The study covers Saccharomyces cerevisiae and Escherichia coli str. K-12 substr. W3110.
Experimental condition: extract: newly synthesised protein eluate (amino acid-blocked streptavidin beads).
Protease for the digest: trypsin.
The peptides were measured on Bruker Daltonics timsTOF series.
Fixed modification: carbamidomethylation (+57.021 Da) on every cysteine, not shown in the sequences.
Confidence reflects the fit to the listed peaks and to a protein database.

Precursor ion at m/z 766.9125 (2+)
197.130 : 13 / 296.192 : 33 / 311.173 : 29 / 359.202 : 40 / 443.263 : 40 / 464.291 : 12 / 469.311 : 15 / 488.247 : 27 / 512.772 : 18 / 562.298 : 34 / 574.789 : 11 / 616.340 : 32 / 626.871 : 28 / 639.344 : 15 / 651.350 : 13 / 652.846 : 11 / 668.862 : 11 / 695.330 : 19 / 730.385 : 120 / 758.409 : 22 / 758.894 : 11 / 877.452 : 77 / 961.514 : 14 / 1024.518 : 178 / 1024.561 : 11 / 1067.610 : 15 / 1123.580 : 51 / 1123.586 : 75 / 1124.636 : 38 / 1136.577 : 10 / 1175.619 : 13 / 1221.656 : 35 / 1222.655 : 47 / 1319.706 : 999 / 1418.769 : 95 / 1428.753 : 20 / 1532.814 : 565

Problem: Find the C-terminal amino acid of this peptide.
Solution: Residue: arginine (R).

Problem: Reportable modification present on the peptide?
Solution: No, none to report.

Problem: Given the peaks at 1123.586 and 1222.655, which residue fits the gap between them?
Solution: Spacing 99.069 -> valine (V), residue mass 99.068.

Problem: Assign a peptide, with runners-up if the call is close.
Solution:
* NVPVVFFNKEPSR: secure

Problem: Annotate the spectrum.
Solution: internal VP (197.130), b3 (311.173), y3 (359.202), internal PVVF (443.263), y4 (488.247), y8^2+ (512.772), y9^2+ (562.298), y5 (616.340), b6-NH3 (639.344), y11-H2O^2+ (651.350), y6 (730.385), parent-NH3^2+ (758.409), y7 (877.452), y8 (1024.518), y9 (1123.586), y10 (1222.655), y11 (1319.706), y12 (1418.769), parent (1532.814)

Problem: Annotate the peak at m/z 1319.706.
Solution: Peak at m/z 1319.706, assigned y11: the last 11 residues (PVVFFNKEPSR), charge 1+.

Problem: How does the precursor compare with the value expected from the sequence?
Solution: The m/z should be 766.9146 in theory, so the error is -2.8 ppm.

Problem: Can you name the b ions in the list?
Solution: b3.